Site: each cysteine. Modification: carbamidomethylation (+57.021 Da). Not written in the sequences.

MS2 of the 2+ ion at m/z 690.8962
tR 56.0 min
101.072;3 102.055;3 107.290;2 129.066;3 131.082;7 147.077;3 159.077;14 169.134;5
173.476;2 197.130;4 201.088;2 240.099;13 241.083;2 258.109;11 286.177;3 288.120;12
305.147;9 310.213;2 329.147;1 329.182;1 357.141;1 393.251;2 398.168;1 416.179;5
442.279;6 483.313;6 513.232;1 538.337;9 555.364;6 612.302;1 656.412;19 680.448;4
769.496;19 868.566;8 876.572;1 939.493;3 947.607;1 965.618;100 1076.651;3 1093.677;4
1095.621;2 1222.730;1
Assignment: SAEQPVLTIRPVA (0.99)
PTMs: none; Theoretical neutral mass: 1379.7773 Da; Intensity explained: 90%; Cleavages seen: 9 of 12; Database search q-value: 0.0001; Protein's organism: Nitratidesulfovibrio vulgaris
Assigned peaks:
286.177 → y3
442.279 → y4
555.364 → y5
656.412 → y6
769.496 → y7
868.566 → y8
965.618 → y9
483.313 → y9²⁺
1093.677 → y10
1222.730 → y11
159.077 → b2
288.120 → b3
416.179 → b4
513.232 → b5
612.302 → b6
1095.621 → b10
538.337 → y5-NH3
947.607 → y9-H2O
1076.651 → y10-NH3
398.168 → b4-H2O
131.082 → a2
169.134 → internal PV-CO
197.130 → internal PV
201.088 → internal AE
240.099 → internal EQ-H2O
258.109 → internal EQ
310.213 → internal PVL
329.147 → internal AEQ
680.448 → internal PVLTIR
101.072 → immonium Q
102.055 → immonium E

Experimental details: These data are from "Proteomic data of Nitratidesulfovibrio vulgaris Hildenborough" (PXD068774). The sample derives from Nitratidesulfovibrio vulgaris str. Hildenborough. Sample conditions: strain: Hildenborough DSM 644; material: whole cell pellet; treatment: no sulfamethoxazole; dose: 0 µM; medium: hydrogen, acetate, sulfate; time: day 31, late stationary phase; extract: tryptic digest of crude extract. Proteolytic enzyme: trypsin. Acquired on Orbitrap Fusion with HCD.